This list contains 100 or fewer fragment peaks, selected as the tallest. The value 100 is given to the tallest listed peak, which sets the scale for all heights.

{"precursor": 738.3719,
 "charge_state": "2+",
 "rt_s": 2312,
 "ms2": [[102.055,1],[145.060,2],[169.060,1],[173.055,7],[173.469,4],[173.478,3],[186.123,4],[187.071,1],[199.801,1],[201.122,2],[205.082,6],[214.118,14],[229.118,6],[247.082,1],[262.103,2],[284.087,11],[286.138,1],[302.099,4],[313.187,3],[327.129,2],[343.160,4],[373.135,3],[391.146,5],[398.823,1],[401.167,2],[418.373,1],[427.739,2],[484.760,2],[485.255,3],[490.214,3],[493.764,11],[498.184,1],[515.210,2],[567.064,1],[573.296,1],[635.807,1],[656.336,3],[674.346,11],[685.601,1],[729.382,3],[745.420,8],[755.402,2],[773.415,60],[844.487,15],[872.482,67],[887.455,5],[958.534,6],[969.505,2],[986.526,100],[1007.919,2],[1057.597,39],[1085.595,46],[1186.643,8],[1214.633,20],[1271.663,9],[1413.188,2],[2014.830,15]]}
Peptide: VDRTTTVVNVEGDA (0.99)
Mods: none
Elemental formula: C60H102N18O25
Share of listed intensity explained: 91%
Bond coverage: 8 of 13
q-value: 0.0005
Taxon: Homo sapiens
Measured neutral mass: 1474.729 Da
Matched peaks:
- imm E, 102.06
- internal-GD-CO, 145.06
- internal-GD, 173.06
- internal-VN-CO, 186.12
- y2-H2O, 187.07
- internal-TV, 201.12
- y2, 205.08
- internal-VN, 214.12
- internal-VE, 229.12
- y3, 262.10
- internal-EGD-H2O, 284.09
- internal-VEG, 286.14
- internal-EGD, 302.10
- internal-VVN, 313.19
- internal-NVE, 343.16
- y4-H2O, 373.14
- y4, 391.15
- internal-VEGD, 401.17
- b8-H2O++, 427.74
- b9-H2O++, 484.76
- b9-NH3++, 485.26
- y5, 490.21
- b9++, 493.76
- b5, 573.30
- b6-H2O, 656.34
- b6, 674.35
- a7, 745.42
- b7-H2O, 755.40
- b7, 773.42
- a8, 844.49
- b8, 872.48
- a9, 958.53
- b9-NH3, 969.51
- b9, 986.53
- a10, 1057.60
- b10, 1085.60
- a11, 1186.64
- b11, 1214.63
- b12, 1271.66

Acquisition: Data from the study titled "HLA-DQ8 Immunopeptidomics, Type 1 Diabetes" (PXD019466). The sample under study is from Homo sapiens. Peptides presented by HLA-DQ8 were immunopurified from one EBV-transformed B lymphoblastoid cell line to identify linear, spliced and modified peptides. The design is a single sample split into HPLC fractions, with no comparison between conditions. Recorded for this sample: material: B lymphoblastoid cells (EBV-transformed), HLA-DQ8 immunopurified peptides; extract: anti-HLA-DQ immunoaffinity, acid elution. No enzymatic digestion preceded the measurement of these peptides. Mass spectrometer used: Orbitrap Fusion.